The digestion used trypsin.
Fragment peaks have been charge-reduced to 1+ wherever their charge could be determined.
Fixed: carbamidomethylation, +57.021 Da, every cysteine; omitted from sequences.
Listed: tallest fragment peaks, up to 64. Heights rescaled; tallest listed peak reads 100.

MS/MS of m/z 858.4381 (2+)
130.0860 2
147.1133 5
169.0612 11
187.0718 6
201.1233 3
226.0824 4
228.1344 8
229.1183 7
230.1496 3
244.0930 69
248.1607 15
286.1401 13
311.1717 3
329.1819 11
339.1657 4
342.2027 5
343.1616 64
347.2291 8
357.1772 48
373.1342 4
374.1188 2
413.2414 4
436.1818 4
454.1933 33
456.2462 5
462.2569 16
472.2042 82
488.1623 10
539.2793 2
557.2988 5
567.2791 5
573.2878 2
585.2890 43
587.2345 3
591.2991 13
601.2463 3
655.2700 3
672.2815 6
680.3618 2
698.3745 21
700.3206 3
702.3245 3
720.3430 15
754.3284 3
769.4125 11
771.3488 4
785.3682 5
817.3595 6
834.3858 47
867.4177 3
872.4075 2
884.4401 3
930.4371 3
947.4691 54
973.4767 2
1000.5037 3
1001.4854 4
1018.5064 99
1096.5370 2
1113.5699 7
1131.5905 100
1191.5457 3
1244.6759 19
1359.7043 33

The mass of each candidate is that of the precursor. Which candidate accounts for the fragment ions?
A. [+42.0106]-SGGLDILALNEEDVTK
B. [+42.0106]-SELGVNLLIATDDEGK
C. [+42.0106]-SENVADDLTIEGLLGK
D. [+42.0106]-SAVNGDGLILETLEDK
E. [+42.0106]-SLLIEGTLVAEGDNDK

Answer: A ([+42.0106]-SGGLDILALNEEDVTK). Compare the matched b and y ions: 20 for A, 1 for B, 4 for C, 1 for D and 1 for E.

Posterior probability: 0.99
Marked peaks:
130.0860	y1-NH3
147.1133	y1
169.0612	b2-H2O
187.0718	b2
201.1233	int VT
226.0824	b3-H2O
228.1344	int LN
229.1183	int LD
230.1496	y2-H2O
244.0930	b3
248.1607	y2
286.1401	int GLD
329.1819	a4
339.1657	b4-H2O
342.2027	int LDI
343.1616	int GGLD
347.2291	y3
357.1772	b4
373.1342	int NEE
374.1188	int EED
413.2414	int DILA
454.1933	b5-H2O
462.2569	y4
472.2042	b5
488.1623	int NEED
557.2988	y10-H2O²⁺
567.2791	b6-H2O
573.2878	y5-H2O
585.2890	b6
591.2991	y5
680.3618	y12²⁺
698.3745	b7
720.3430	y6
769.4125	b8
817.3595	y7-NH3
834.3858	y7
930.4371	y8-NH3
947.4691	y8
1000.5037	y9-H2O
1001.4854	y9-NH3
1018.5064	y9
1131.5905	y10
1244.6759	y11
1359.7043	y12